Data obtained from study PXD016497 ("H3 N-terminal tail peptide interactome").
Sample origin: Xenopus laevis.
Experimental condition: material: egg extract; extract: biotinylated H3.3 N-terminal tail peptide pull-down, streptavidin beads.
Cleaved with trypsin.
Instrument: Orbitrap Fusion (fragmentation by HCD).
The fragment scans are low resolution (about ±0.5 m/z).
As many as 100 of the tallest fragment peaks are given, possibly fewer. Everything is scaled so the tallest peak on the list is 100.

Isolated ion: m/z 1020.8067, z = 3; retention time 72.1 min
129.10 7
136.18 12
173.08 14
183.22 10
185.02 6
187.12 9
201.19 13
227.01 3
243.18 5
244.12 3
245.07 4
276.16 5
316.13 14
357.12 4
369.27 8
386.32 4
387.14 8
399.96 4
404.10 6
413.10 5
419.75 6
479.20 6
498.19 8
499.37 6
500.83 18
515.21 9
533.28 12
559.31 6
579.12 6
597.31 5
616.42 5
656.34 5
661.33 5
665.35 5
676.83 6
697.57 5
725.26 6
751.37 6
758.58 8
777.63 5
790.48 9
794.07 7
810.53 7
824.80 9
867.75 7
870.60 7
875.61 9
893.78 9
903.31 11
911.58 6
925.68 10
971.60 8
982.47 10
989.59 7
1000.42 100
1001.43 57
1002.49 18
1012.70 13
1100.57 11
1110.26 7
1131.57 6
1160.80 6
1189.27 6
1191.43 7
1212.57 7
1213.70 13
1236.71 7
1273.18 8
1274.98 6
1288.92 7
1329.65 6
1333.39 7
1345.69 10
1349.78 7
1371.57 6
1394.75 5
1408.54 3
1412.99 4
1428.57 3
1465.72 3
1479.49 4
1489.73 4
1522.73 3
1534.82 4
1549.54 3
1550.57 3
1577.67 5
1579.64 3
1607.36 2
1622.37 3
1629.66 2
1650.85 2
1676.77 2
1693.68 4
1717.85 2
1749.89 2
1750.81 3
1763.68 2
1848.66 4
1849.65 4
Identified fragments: 276.16 (y2); 404.10 (y3); 533.28 (y4); 790.48 (y6); 903.31 (y7); 1000.42 (y8); 500.83 (y8^2); 1212.57 (y10); 1110.26 (y19^2); 1273.18 (y21^2); 201.19 (b2); 316.13 (b3); 387.14 (b4); 1577.67 (b13); 1749.89 (b15); 875.61 (b15^2); 1848.66 (b16); 129.10 (y1-18); 515.21 (y4-18); 982.47 (y8-18); 183.22 (b2-18); 498.19 (b5-18); 173.08 (a2); 136.18 (immonium Y); 1001.43 (y8 M+1); 1849.65 (b16 M+1)
Proposed peptide: SIDAEYYGYRDEDDGVLVPLEQEQEK (99%)
Modifications: none
Elemental formula: C133H198N32O51
Monoisotopic mass: 3059.3884 Da
Mass error: +3.2 ppm
Share of listed intensity explained: 47%
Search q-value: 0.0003
Protein: Pre-mRNA-splicing factor ISY1 homolog (isy1.L, Q6GQ78)
Protein positions: 154-179
Order not shown by the fragments: S1-I2, G8-D13, D14-G15, L17-V18, E21-Q22, E25-K26